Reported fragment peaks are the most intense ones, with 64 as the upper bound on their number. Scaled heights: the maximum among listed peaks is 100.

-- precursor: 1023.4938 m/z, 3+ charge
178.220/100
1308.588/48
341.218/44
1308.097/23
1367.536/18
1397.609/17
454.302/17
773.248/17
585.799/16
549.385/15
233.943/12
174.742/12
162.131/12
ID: LINLPEDYSSLINQASNFSC(cam)PK(gg)SGGDK
Probability correct: 0.50
Could also be: LINLPEDYSSLINQASNFSC(cam)PKSGGDK(gg) (0.10)
Localization is not certain.
Measured neutral mass: 3067.460 Da
Fragment matches (best match): 341.218 (b3) | 454.302 (b4) | 1308.097 (y23++) | 1308.588 (y23++ M+1) | 1397.609 (y12)

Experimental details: The sample was sourced from Homo sapiens. Proteins were proteolysed with trypsin. Instrument and fragmentation method: Orbitrap Fusion Lumos, HCD.